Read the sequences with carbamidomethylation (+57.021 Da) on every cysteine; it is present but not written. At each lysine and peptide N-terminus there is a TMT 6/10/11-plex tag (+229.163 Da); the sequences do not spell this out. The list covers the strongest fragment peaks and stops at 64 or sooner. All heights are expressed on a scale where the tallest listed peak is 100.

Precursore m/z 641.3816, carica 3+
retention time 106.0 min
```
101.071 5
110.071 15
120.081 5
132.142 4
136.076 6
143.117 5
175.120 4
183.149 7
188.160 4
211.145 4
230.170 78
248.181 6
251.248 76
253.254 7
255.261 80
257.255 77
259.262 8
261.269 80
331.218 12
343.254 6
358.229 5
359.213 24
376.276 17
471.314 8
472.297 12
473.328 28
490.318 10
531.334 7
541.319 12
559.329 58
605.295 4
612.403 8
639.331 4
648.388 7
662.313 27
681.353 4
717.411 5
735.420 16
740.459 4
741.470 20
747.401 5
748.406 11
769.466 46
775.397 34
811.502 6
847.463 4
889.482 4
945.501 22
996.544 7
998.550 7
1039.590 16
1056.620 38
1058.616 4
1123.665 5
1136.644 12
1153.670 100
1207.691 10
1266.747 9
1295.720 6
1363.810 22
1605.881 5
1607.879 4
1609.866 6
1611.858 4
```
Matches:
1. ELSPLPPMAQRPK (near certain)
Modifications: only the fixed ones
Formula: C81[13C]8H150N20[15N]2O22S
Error: +0.3 ppm
Matched intensity: 47%
Bond coverage: 8 of 12
Taxon: Mytilus galloprovincialis
Order taken from the database: P7-R11
Peak assignments:
```
101.071 5 [imm(Q)]
110.071 15 [?]
120.081 5 [?]
132.142 4 [?]
136.076 6 [?]
143.117 5 [?]
175.120 4 [?]
183.149 7 [?]
188.160 4 [?]
211.145 4 [?]
230.170 78 [tag ion]
248.181 6 [?]
251.248 76 [?]
253.254 7 [?]
255.261 80 [?]
257.255 77 [?]
259.262 8 [?]
261.269 80 [?]
331.218 12 [a(1)]
343.254 6 [?]
358.229 5 [?]
359.213 24 [b(1)]
376.276 17 [y(1)]
471.314 8 [?]
472.297 12 [b(2)]
473.328 28 [y(2)]
490.318 10 [?]
531.334 7 [a(3)]
541.319 12 [b(3)-H2O]
559.329 58 [b(3)]
605.295 4 [?]
612.403 8 [y(3)-NH3]
639.331 4 [?]
648.388 7 [?]
662.313 27 [?]
681.353 4 [internal-PPMAQR]
717.411 5 [y(11)-NH3++]
735.420 16 [?]
740.459 4 [y(4)-NH3]
741.470 20 [a(5)]
747.401 5 [?]
748.406 11 [?]
769.466 46 [b(5)]
775.397 34 [?]
811.502 6 [y(5)-NH3]
847.463 4 [?]
889.482 4 [?]
945.501 22 [?]
996.544 7 [?]
998.550 7 [?]
1039.590 16 [y(7)-NH3]
1056.620 38 [y(7)]
1058.616 4 [?]
1123.665 5 [?]
1136.644 12 [y(8)-NH3]
1153.670 100 [y(8)]
1207.691 10 [?]
1266.747 9 [y(9)]
1295.720 6 [?]
1363.810 22 [y(10)]
1605.881 5 [?]
1607.879 4 [?]
1609.866 6 [?]
1611.858 4 [?]
```

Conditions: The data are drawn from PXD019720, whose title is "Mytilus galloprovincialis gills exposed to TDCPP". Organism of origin: Mytilus galloprovincialis. Recorded for this sample: run type: fraction series; material: gills; mixed conditions: control, solvent control (acetone) and TDCPP 10 µg/L at 7 and 28 days; extract: high pH reversed-phase peptide fraction; fraction: fraction 7. The protease used was trypsin. Instrument of acquisition: LTQ Orbitrap Elite.